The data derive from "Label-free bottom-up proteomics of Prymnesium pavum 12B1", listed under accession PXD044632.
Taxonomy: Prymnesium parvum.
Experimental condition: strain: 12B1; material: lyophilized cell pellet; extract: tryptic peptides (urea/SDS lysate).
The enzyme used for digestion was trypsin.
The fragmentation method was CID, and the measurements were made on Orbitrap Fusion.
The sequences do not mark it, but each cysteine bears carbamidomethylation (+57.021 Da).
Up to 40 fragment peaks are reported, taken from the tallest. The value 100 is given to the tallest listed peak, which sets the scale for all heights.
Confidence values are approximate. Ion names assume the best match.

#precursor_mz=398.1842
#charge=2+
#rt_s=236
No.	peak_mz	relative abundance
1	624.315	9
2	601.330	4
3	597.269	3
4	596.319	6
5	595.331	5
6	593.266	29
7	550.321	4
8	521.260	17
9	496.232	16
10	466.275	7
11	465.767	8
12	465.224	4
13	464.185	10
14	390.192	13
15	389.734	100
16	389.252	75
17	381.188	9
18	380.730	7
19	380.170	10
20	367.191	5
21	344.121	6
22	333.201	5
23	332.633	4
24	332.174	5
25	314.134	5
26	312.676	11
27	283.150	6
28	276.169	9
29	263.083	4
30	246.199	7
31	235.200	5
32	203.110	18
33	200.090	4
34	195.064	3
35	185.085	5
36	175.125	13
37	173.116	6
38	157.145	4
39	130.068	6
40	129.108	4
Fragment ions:
mz,ion
175.125,y1+
185.085,b2-H2O+
203.110,b2+
276.169,y2+
314.134,b3-H2O+
390.192,y3-NH3+
593.266,y5+
Ranking:
#1 TTEGMTR (prob. 0.98)
PTMs: none
Monoisotopic mass: 794.3593 Da
Error: -6.8 ppm
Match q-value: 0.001
Protein: Phytanoyl-CoA dioxygenase (AB1Y20_022965, A0AB34JEU7)
Position in protein: 349-355
Order not fixed by the main ion series: E3-M5